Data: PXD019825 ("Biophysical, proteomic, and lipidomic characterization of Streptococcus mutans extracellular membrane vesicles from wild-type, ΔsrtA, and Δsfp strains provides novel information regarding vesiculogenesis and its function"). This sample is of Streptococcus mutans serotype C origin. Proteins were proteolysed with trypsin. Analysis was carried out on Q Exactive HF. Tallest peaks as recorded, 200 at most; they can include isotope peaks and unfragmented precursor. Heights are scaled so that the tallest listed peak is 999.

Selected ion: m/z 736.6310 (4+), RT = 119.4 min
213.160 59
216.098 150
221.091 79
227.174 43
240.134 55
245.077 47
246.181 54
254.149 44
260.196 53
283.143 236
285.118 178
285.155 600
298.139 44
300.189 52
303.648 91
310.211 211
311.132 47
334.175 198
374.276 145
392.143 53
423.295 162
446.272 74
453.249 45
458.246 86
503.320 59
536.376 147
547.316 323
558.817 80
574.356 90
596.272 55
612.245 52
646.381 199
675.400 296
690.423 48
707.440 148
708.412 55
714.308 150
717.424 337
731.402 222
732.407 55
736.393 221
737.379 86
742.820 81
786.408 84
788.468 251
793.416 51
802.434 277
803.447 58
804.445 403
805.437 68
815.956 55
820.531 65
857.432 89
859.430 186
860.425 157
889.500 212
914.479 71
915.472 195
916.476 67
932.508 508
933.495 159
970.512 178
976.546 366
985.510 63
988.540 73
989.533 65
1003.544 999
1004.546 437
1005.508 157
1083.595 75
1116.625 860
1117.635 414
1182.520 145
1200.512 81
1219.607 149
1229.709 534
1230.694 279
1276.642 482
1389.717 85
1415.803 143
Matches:
1) LGYFDEMKESLSQSVILAQETAEKVK (confidence 99%)
Calculated monoisotopic mass: 2942.4947 Da
Precursor mass error: +0.1 ppm
Matched intensity: 46%
Cleavages seen: 15 of 25
Species: Streptococcus mutans
Fragment annotation:
- 246.181: y2
- 374.276: y3
- 503.320: y4
- 574.356: y5
- 675.400: y6
- 804.445: y7
- 932.508: y8
- 1003.544: y9
- 1116.625: y10
- 558.817: y10 2+
- 1229.709: y11
- 1415.803: y13
- 708.412: y13 2+
- 815.956: y15 2+
- 334.175: b3
- 596.272: b5
- 1200.512: b10
- 915.472: y8-NH3
- 458.246: y8-NH3 2+
- 1182.520: b10-H2O
- 213.160: int VI
- 216.098: int SQ
- 221.091: int GY
- 227.174: int IL
- 245.077: int DE
- 300.189: int SVI
- 392.143: int FDE
- 916.476: y8-NH3 M+1
- 1004.546: y9 M+1
- 1117.635: y10 M+1